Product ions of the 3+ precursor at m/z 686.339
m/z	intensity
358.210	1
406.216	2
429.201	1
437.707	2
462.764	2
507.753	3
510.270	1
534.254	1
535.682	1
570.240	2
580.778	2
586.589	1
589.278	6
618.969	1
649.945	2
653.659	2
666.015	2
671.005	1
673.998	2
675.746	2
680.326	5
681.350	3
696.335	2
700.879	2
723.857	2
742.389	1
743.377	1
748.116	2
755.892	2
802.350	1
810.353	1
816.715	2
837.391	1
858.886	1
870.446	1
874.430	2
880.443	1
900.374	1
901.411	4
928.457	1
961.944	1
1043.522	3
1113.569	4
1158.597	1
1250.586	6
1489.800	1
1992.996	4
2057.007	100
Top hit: RHEM(+15.99)PPHIYAIADTAYR [probable]
Protein match: Myosin-11 (Myh11, O08638); Organism: Mus musculus; Neutral mass: 2055.995 Da; Order not shown by the fragments: R1-M4, P5-H7, A10-I11, A12-D13, T14-R17
Labelled peaks: b8^2 at 507.753 | y4 at 510.270 | b4 at 570.240 | b9-17^2 at 580.778 | b9^2 at 589.278 | precursor-18^3 at 680.326 | b11^2 at 681.350 | y6 at 696.335 | y8 at 880.443 | b7 at 901.411 | y9 at 1043.522 | b9-64 at 1113.569 | precursor at 2057.007

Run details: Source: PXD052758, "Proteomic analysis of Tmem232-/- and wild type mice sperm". The sample originates from Mus musculus. The sample: material: sperm from caudal epididymis; time: 8 weeks old; multiplexed genotypes: Tmem232 knockout and wild type. The digestion used trypsin. The data come from timsTOF Pro. Fragments with a clear isotope pattern were recalculated as singly charged ions.